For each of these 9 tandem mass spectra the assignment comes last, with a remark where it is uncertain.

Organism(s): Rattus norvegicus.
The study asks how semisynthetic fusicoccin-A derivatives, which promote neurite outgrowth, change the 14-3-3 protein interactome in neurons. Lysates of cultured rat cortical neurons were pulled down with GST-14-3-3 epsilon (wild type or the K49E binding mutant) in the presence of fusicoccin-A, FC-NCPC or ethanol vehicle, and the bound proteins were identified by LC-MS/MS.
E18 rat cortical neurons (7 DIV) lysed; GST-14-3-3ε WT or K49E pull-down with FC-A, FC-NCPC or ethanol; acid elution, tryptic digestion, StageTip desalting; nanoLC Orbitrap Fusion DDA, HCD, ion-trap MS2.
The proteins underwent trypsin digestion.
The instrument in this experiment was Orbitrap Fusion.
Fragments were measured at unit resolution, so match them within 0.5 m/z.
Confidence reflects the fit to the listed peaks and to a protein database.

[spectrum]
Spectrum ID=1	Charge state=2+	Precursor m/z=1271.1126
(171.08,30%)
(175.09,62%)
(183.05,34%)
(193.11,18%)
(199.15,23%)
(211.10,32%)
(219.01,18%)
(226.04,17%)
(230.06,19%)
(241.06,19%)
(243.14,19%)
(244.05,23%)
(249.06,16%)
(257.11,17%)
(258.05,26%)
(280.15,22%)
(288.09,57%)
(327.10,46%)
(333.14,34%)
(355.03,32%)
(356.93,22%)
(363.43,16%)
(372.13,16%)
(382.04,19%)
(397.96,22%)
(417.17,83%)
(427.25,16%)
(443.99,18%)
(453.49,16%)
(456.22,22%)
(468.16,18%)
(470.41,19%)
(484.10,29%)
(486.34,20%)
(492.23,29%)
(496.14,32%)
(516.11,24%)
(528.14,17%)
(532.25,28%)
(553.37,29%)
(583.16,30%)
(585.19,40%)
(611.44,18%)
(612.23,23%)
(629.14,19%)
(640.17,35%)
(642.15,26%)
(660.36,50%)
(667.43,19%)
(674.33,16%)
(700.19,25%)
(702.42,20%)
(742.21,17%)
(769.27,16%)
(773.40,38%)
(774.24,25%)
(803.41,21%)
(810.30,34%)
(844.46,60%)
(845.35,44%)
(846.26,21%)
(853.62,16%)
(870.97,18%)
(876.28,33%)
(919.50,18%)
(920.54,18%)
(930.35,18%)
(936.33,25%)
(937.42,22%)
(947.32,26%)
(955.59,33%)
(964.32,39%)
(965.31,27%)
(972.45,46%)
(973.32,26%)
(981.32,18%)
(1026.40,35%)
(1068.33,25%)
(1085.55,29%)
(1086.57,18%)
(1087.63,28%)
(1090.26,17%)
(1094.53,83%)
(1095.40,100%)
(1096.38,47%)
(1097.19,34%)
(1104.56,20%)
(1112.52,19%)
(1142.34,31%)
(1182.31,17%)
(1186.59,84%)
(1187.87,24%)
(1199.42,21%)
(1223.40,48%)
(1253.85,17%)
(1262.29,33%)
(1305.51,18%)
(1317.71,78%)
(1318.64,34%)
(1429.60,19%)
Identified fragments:
175.09,y1 +R
288.09,y2 +L
417.17,y3 +E
532.25,y4 +D
660.36,y5 +Q
773.40,y6 +L
844.46,y7 +A
972.45,y8 +Q
1085.55,y9 +I
1186.59,y10 +T
1317.71,y11 +M
199.15,b2 +VV
327.10,b3 +Q
456.22,b4 +E
585.19,b5 +E
964.32,b8 +NQH
1095.40,b9 +M
1223.40,b10 +Q
810.30,b7-NH3
947.32,b8-NH3
171.08,a2
936.33,a8
965.31,b8 M+1
973.32,y8 M+1
1086.57,y9 M+1
1096.38,b9 M+1
1318.64,y11 M+1
Proposed sequence: VVQEENQHMQMTIQALQDELR isolated at M+1 (85%)

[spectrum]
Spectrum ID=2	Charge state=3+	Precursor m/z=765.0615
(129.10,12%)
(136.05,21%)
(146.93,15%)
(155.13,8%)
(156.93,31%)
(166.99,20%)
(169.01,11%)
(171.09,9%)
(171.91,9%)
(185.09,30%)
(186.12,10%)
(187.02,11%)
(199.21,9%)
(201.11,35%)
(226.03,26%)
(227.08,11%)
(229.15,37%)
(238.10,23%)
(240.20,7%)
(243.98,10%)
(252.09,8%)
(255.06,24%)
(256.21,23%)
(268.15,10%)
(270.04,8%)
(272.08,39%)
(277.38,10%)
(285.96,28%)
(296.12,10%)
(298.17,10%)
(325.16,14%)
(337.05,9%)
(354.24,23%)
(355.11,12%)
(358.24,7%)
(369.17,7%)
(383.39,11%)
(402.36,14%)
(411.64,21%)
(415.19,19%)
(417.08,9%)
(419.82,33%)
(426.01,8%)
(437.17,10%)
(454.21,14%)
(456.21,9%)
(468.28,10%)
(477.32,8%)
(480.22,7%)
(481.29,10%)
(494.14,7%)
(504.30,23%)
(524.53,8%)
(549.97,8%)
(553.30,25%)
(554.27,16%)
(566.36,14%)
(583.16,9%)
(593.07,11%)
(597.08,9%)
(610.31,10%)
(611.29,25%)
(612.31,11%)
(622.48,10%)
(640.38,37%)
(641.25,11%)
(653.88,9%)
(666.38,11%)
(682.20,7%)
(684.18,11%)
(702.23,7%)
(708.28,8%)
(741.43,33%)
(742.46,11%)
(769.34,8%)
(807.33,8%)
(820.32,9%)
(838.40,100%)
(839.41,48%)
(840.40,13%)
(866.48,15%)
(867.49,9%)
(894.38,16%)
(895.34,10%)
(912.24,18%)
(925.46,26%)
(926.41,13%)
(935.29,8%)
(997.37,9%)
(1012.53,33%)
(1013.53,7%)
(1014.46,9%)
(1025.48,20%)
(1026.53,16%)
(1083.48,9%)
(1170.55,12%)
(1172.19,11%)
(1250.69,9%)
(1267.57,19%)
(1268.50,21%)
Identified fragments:
272.08,y2 +PR
456.21,y4 +AL
553.30,y5 +P
277.38,y5++
640.38,y6 +S
741.43,y7 +T
838.40,y8 +P
419.82,y8++
925.46,y9 +S
1012.53,y10 +S
1083.48,y11 +A
1170.55,y12 +S
1267.57,y13 +P
229.15,b2 +VE
415.19,b4 +GE
1025.48,b10
494.14,b5-H2O
807.33,b8-H2O
894.38,b9-H2O
201.11,a2
641.25,y6 M+1
742.46,y7 M+1
839.41,y8 M+1
895.34,b9-H2O M+1
926.41,y9 M+1
1013.53,y10 M+1
1026.53,b10 M+1
Proposed sequence: VEGEPQKGSIPSASSPTSPALPR isolated at M+1 (80%)

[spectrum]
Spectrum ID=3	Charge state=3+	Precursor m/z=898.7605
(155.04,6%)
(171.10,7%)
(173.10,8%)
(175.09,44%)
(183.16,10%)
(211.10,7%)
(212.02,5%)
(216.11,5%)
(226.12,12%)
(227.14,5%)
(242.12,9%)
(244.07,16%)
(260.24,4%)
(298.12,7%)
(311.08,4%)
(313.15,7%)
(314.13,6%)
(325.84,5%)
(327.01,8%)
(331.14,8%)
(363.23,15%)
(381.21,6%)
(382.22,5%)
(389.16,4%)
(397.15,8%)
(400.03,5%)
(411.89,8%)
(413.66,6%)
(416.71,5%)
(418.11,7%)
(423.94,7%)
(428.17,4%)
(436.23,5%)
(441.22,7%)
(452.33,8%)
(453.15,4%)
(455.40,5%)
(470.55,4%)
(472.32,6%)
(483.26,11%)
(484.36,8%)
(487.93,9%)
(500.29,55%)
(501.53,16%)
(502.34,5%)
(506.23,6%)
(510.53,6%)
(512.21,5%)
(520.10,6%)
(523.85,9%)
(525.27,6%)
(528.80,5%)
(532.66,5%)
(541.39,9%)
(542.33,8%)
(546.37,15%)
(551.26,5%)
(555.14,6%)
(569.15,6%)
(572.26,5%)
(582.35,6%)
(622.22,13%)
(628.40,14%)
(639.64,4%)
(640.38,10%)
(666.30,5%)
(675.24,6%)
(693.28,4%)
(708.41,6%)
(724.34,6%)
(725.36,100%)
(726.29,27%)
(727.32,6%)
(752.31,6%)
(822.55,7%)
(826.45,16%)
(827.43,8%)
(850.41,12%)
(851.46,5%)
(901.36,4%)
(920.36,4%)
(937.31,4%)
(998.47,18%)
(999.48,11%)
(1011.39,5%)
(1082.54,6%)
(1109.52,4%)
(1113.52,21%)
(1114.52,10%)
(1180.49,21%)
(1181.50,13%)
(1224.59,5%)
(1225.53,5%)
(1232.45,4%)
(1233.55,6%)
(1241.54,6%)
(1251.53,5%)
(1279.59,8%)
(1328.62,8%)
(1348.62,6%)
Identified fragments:
175.09,y1 +R
500.29,y4 +PLD
628.40,y6 +GA
725.36,y7 +P
363.23,y7++
826.45,y8 +T
998.47,y10 +TA
1113.52,y11 +D
1241.54,y12 +Q
1328.62,y13 +S
244.07,b2 +SR
850.41,b7
937.31,b8 +S
1109.52,b10 +TA
1180.49,b11 +A
1279.59,b12 +V
640.38,b12++
483.26,y4-NH3
1224.59,y12-NH3
226.12,b2-H2O
313.15,b3-H3PO4
441.22,b4-H3PO4
622.22,b5-H2O
752.31,b7-H3PO4
920.36,b8-NH3
506.23,b10-H3PO4++
1082.54,b11-H3PO4
1348.62,b13-H2O
216.11,a2
726.29,y7 M+1
827.43,y8 M+1
851.46,b7 M+1
999.48,y10 M+1
1114.52,y11 M+1
1181.50,b11 M+1
1225.53,y12-NH3 M+1
Proposed sequence: SRS[Phospho]QTPLSTAAVSSQDTATPGAPLDR (50%); else SRSQT[Phospho]PLSTAAVSSQDTATPGAPLDR (40%)
These differ only in where the modification sits.

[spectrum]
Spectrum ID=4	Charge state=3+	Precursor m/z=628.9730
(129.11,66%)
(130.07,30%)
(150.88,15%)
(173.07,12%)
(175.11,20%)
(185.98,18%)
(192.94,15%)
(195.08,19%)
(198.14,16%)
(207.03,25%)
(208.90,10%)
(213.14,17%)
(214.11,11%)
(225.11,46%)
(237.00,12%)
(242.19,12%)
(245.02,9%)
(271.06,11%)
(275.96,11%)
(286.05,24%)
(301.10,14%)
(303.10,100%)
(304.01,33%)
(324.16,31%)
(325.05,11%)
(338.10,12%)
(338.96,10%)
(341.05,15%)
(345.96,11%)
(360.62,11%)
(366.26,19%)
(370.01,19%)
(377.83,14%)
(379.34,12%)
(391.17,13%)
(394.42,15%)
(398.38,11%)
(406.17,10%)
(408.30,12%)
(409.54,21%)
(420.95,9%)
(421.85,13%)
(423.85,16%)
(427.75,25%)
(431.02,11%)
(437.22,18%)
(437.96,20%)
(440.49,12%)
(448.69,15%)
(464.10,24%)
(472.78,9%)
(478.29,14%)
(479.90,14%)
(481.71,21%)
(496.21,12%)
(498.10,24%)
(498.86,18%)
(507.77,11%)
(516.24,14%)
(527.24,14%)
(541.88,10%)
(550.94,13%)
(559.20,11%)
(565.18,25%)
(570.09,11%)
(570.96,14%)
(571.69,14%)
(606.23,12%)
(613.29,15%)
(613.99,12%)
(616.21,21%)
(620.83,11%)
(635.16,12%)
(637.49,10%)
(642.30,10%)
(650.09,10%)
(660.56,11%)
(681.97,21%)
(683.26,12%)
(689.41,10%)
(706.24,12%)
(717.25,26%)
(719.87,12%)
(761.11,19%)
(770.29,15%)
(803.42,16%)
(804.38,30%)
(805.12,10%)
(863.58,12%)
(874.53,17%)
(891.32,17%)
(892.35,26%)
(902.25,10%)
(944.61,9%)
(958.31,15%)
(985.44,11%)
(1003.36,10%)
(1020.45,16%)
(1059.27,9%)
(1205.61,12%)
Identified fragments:
175.11,y1 +R
303.10,y2 +Q
616.21,y5 +TPD
717.25,y6 +T
804.38,y7 +S
891.32,y8 +S
1020.45,y9 +E
1205.61,y11 +GK
874.53,y16++
225.11,b2 +HS
324.16,b3 +V
437.22,b4 +I
565.18,b5 +Q
207.03,b2-H2O
Proposed sequence: HSVIQN[Deamidated]GKESSTTPDQR (90%); else HSVIQ[Deamidated]NGKESSTTPDQR (5%)
These differ only in where the modification sits.

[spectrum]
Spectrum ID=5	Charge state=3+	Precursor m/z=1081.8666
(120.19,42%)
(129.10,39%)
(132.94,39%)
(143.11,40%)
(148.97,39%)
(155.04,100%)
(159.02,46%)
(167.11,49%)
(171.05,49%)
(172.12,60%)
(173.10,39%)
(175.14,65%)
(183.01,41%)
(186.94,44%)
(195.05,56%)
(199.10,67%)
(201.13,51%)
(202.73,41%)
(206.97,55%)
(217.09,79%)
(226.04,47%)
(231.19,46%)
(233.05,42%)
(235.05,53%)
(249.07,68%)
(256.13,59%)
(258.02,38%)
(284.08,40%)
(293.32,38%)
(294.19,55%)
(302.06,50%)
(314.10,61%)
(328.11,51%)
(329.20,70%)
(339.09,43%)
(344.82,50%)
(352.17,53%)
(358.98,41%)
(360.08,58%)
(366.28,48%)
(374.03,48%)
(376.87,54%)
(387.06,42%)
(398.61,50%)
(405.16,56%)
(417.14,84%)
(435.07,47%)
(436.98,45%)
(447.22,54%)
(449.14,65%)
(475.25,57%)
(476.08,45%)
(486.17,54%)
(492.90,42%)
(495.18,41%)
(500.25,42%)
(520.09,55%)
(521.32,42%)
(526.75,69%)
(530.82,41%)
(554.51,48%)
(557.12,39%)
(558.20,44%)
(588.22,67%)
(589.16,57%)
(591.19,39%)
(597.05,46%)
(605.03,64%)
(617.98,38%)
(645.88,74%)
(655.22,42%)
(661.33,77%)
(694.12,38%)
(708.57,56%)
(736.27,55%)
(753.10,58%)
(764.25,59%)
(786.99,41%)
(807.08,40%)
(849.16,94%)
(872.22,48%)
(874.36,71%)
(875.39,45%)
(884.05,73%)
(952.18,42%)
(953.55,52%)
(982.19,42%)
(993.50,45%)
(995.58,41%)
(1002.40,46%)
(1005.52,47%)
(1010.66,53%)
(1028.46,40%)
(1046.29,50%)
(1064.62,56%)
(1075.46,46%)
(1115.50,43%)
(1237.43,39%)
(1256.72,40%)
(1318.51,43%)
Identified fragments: no assignments
Proposed sequence: not identified

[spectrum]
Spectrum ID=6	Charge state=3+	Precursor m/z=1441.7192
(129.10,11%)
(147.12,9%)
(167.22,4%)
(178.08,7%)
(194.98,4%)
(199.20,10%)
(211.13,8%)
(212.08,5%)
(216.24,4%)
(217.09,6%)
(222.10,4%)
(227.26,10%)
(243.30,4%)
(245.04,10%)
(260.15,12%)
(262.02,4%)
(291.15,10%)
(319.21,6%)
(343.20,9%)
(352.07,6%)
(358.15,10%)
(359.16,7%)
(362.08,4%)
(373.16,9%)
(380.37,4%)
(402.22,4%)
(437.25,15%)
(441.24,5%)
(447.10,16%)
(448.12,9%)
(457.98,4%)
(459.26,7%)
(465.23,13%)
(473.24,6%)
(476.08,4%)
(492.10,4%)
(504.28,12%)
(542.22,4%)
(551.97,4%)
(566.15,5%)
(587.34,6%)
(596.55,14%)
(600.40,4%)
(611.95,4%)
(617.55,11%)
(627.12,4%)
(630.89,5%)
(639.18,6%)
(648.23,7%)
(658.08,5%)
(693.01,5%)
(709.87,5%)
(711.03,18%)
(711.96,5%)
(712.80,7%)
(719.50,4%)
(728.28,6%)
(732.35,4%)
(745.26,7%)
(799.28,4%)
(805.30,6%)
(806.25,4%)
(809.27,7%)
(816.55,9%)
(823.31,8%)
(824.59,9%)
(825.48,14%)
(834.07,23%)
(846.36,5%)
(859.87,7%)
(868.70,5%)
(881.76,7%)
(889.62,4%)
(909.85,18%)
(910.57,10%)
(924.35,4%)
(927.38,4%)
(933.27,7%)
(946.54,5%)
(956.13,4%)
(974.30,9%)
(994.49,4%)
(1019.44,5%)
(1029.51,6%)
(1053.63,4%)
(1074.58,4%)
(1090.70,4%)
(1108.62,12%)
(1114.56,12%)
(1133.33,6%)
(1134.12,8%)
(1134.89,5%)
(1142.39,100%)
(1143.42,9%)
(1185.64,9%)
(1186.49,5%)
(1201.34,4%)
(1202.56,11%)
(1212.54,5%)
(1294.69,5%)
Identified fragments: no assignments
Proposed sequence: unidentified

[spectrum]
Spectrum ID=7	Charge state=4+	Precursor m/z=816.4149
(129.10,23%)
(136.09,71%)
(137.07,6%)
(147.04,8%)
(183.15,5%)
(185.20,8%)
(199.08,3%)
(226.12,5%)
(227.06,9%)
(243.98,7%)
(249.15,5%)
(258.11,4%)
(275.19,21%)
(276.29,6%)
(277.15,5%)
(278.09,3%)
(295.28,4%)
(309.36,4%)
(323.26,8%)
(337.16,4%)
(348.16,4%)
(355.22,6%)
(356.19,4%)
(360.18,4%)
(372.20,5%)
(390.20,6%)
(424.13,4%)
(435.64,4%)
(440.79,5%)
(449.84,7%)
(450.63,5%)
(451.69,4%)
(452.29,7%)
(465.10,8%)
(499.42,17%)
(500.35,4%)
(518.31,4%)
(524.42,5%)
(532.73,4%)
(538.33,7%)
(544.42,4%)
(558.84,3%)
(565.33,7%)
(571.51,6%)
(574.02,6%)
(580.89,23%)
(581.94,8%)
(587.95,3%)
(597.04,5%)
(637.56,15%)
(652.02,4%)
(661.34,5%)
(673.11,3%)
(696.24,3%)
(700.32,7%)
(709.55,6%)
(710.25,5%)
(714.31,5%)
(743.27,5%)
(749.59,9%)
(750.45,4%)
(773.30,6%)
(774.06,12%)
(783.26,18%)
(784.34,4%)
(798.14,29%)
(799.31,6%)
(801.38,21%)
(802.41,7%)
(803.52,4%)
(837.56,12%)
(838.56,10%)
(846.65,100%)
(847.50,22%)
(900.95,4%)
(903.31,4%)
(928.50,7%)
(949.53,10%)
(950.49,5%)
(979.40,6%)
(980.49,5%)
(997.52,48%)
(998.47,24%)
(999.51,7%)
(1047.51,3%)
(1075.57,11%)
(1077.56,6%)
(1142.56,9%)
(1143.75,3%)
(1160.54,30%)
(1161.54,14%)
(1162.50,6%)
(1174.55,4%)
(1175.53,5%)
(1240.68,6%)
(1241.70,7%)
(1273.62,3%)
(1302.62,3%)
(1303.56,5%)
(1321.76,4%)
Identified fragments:
147.04,y1 +K
275.19,y2 +K
390.20,y3 +D
518.31,y4 +Q
949.53,y8
1240.68,y11 +GPH
749.59,y14++ +GAE
798.14,y15++ +P
846.65,y16++ +P
185.20,b2 +SP
700.32,b7
801.38,b8 +T
997.52,b10 +PV
499.42,b10++
1160.54,b11 +Y
580.89,b11++
1273.62,b12 +L
637.56,b12++
129.10,y1-H2O
372.20,y3-H2O
837.56,y16-H2O++
1142.56,b11-H2O
136.09,immonium Y
802.41,b8 M+1
998.47,b10 M+1
1143.75,b11-H2O M+1
1161.54,b11 M+1
Proposed sequence: SPEEGAETPVYLALLPPGAEGPHGQFVQDKK isolated at M+1 (75%); else SPEEGAETPVYLALLPPGAEGPHGQ[Deamidated]FVQDKK (10%)
Deamidation and a 13C precursor both add about 1 Da.

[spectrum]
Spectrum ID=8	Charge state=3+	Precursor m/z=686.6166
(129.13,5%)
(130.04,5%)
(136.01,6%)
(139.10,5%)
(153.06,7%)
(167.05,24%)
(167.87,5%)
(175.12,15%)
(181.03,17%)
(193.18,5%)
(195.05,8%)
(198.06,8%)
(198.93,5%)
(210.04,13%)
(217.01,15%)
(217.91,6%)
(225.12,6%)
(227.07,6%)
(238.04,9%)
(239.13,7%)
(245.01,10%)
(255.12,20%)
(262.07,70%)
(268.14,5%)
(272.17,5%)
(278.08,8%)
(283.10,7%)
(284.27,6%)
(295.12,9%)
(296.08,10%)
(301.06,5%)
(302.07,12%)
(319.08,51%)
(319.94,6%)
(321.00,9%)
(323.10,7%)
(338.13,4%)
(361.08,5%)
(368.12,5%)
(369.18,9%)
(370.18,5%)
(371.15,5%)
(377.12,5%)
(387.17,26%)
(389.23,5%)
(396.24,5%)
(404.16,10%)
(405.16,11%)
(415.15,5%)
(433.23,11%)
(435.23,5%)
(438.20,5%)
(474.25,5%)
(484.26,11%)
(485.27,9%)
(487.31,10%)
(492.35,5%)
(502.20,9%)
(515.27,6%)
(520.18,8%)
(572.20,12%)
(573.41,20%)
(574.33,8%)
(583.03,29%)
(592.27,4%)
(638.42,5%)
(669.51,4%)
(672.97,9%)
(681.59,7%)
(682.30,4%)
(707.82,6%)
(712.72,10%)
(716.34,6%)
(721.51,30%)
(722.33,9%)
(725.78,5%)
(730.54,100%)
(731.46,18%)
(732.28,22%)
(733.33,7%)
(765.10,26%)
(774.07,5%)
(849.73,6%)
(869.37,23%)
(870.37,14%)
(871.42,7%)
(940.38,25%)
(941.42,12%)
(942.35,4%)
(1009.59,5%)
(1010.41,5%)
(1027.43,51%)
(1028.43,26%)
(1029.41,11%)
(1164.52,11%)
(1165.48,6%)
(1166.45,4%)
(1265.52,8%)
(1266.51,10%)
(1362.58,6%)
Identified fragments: no assignments
Proposed sequence: unknown

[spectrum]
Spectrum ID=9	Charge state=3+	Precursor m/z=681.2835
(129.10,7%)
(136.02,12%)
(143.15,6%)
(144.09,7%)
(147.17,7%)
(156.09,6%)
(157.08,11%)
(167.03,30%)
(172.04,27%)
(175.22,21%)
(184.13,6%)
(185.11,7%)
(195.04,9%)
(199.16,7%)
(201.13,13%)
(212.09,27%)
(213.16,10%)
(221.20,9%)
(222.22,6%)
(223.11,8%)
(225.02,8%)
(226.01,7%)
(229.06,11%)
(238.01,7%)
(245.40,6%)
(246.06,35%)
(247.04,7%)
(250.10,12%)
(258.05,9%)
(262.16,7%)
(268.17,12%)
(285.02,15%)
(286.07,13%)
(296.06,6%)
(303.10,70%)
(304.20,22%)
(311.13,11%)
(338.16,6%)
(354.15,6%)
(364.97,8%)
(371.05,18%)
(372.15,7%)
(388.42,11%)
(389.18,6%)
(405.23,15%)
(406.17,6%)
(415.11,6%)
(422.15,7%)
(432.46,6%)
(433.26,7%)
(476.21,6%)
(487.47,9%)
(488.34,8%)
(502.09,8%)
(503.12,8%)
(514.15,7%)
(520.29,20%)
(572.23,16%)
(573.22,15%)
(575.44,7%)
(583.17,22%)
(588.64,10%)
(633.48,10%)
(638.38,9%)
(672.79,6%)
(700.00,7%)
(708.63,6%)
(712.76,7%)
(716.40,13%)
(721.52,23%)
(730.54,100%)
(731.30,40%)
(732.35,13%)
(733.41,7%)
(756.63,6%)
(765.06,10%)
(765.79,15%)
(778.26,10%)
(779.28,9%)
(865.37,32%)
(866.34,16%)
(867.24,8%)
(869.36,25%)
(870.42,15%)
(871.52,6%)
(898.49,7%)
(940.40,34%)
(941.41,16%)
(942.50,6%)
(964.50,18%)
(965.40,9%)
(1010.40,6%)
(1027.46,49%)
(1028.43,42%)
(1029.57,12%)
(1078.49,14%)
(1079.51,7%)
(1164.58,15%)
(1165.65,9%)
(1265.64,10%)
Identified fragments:
175.22,y1 +R
338.16,y2 +Y
572.23,y4 +SF
732.35,y5 +C[Carbamidomethyl]
869.36,y6 +H
940.40,y7 +A
1027.46,y8 +S
1164.58,y9 +H
583.17,y9++
1265.64,y10 +T
633.48,y10++
765.79,y12++ +S[Phospho]P
246.06,b2 +MN
303.10,b3 +G
157.08,y1-H2O
1010.40,y8-NH3
672.79,y11-H2O++
716.40,y12-H3PO4++
229.06,b2-NH3
285.02,b3-H2O
730.54,b14-H3PO4++
136.02,immonium Y
733.41,y5 M+1
941.41,y7 M+1
1165.65,y9 M+1
Proposed sequence: MNGLPS[Phospho]PTHSAHC[Carbamidomethyl]SFYR (70%)